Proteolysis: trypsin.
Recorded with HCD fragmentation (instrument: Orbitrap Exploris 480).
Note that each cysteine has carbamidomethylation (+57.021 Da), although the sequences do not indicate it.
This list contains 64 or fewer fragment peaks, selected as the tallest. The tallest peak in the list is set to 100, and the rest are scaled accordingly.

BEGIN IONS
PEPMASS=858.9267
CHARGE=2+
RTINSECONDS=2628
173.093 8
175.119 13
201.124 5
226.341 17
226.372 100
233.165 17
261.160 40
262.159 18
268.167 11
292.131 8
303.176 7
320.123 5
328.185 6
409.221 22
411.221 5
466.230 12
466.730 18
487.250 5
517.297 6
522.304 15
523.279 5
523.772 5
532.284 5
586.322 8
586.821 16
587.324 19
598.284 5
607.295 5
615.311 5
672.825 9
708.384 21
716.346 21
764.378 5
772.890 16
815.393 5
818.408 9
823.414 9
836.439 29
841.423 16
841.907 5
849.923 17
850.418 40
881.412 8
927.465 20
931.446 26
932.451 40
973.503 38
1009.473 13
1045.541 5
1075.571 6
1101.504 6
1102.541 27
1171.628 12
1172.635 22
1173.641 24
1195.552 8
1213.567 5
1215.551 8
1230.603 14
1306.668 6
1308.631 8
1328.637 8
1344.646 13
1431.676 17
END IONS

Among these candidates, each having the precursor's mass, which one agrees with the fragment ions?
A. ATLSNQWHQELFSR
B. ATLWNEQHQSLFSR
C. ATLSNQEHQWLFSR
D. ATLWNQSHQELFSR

C

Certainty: very high
Interpreted peaks: 173.093 [b2]; 175.119 [y1]; 201.124 [internal LS]; 233.165 [internal LF-CO]; 261.160 [internal LF]; 268.167 [b3-H2O]; 409.221 [y3]; 487.250 [b5]; 522.304 [y4]; 598.284 [b10^2]; 607.295 [y9-NH3^2]; 615.311 [b6]; 672.825 [y10^2]; 708.384 [y5]; 716.346 [y11^2]; 764.378 [y12-NH3^2]; 772.890 [y12^2]; 823.414 [y13^2]; 836.439 [y6]; 849.923 [precursor-H2O^2]; 850.418 [precursor-NH3^2]; 881.412 [b8]; 973.503 [y7]; 1009.473 [b9]; 1102.541 [y8]; 1195.552 [b10]; 1213.567 [y9-NH3]; 1230.603 [y9]; 1308.631 [b11]; 1344.646 [y10]; 1431.676 [y11]